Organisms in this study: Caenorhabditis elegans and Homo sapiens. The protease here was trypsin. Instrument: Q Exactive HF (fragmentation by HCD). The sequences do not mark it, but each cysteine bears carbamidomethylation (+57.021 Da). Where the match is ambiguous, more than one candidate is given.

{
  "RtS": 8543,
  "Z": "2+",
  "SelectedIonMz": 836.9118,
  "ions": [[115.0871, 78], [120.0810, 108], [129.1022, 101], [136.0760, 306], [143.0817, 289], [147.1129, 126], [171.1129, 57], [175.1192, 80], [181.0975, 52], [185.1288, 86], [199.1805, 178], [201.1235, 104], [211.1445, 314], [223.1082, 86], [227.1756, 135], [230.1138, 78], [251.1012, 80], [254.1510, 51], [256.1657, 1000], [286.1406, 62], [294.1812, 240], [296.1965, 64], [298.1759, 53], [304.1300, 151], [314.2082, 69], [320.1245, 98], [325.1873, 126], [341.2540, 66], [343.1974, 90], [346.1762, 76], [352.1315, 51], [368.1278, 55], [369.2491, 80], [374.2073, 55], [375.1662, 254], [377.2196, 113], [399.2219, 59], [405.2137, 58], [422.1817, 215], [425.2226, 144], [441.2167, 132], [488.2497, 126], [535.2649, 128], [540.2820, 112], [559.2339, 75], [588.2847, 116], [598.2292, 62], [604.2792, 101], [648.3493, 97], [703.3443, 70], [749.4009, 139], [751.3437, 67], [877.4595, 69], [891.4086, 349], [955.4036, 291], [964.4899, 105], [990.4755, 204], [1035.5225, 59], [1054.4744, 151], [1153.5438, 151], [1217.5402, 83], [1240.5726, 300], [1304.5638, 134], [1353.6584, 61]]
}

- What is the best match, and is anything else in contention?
  - AALLSYVGM[+15.9949]YYMFK	highly likely, 95%

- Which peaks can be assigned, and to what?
  115.0871 is a2+, 120.0810 is imm. F, 129.1022 is y1-H2O+, 136.0760 is imm. Y, 143.0817 is b2+, 147.1129 is y1+, 256.1657 is b3+, 294.1812 is y2+, 296.1965 is internal-LLS-H2O, 304.1300 is internal-VGM[+15.9949], 314.2082 is internal-LLS, 341.2540 is a4+, 368.1278 is internal-GM[+15.9949]Y, 369.2491 is b4+, 425.2226 is y3+, 588.2847 is y4+, 751.3437 is y5+, 891.4086 is y7-CH4SO+, 955.4036 is y7+, 990.4755 is y8-CH4SO+, 1054.4744 is y8+, 1153.5438 is y9-CH4SO+, 1217.5402 is y9+, 1240.5726 is y10-CH4SO+, 1304.5638 is y10+, 1353.6584 is y11-CH4SO+

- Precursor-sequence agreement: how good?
  Taking 836.9093 as the calculated m/z, the error equals +3.0 ppm.

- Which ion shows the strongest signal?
  The signal at m/z 256.1657 is annotated b3+: the first 3 residues (AAL), charge 1+.

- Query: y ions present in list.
  y1, y2, y3, y4, y5, y7, y8, y9 and y10.

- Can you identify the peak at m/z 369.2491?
  m/z 369.2491 = b4+; the first 4 residues (AALL), charge 1+.